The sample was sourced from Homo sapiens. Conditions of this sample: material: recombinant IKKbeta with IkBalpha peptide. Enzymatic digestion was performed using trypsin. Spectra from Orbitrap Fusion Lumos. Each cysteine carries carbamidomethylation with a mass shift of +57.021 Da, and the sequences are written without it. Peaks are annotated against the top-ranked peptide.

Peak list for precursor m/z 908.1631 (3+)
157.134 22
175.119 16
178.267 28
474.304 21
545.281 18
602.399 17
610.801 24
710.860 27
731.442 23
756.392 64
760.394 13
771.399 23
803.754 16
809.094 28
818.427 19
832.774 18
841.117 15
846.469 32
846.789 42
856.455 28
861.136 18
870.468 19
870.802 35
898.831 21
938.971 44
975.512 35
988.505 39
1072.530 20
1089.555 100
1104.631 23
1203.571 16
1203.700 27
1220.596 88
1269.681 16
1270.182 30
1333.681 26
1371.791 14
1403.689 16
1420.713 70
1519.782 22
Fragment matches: 157.134 is a2, 175.119 is y1, 474.304 is y4, 545.281 is y9^2, 602.399 is y5, 610.801 is y10^2, 710.860 is y12^2, 731.442 is y6, 760.394 is y13^2, 846.469 is y7, 846.789 is y22^3, 938.971 is y16^2, 975.512 is y8, 988.505 is y17^2, 1072.530 is y9-NH3, 1089.555 is y9, 1104.631 is b10, 1203.571 is y10-NH3, 1203.700 is b11, 1220.596 is y10, 1269.681 is y22^2, 1270.182 is y22^2 iso1, 1333.681 is y11, 1371.791 is b13-H2O, 1403.689 is y12-NH3, 1420.713 is y12, 1519.782 is y13
Interpretation: ALE[Dehydrated]LLPKVEEVVSLMNEDEKTVVR
Confidence in the match: 80%
Competing matches: none of these (prob. 20%)
Precursor neutral mass: 2721.467 Da